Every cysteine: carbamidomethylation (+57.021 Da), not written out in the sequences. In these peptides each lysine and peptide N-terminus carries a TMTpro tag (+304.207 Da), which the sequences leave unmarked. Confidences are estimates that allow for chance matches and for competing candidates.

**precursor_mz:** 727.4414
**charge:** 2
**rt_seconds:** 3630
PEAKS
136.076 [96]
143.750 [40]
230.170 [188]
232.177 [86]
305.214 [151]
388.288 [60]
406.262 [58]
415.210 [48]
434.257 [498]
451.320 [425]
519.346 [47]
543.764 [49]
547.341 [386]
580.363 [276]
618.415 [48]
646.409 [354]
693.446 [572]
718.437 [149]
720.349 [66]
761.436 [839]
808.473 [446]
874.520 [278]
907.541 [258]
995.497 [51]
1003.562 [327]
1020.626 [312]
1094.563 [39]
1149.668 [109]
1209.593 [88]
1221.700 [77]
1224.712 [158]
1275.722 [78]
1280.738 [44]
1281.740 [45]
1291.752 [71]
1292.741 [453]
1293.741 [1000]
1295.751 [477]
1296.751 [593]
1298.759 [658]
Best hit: ELVDIEK
P(correct): 85%
Other contenders: ELVDLEK, probability 15%
Modifications: only the fixed ones
Monoisotopic mass: 1452.8685 Da
Precursor mass error: -0.2 ppm
Explained intensity: 54%
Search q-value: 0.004
Measured neutral mass: 1452.868 Da
Cleavage: one end was not made by the enzyme
Residues the ladder does not order: none
Assigned peaks for the first candidate: y1 (451.32) | y2 (580.36) | y3 (693.45) | y4 (808.47) | y5 (907.54) | y6 (1020.63) | b1 (434.26) | b2 (547.34) | b3 (646.41) | b4 (761.44) | b5 (874.52) | b6 (1003.56) | a1 (406.26) | a2 (519.35) | a3 (618.42) | prec-H2O^2 (718.44) | tag ion (305.21)

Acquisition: The specimen is from Mus musculus. The sample: extract: streptavidin-enriched biotinylated proteins; fraction: fraction 3. Digestion was done with trypsin. Dissociation method: HCD.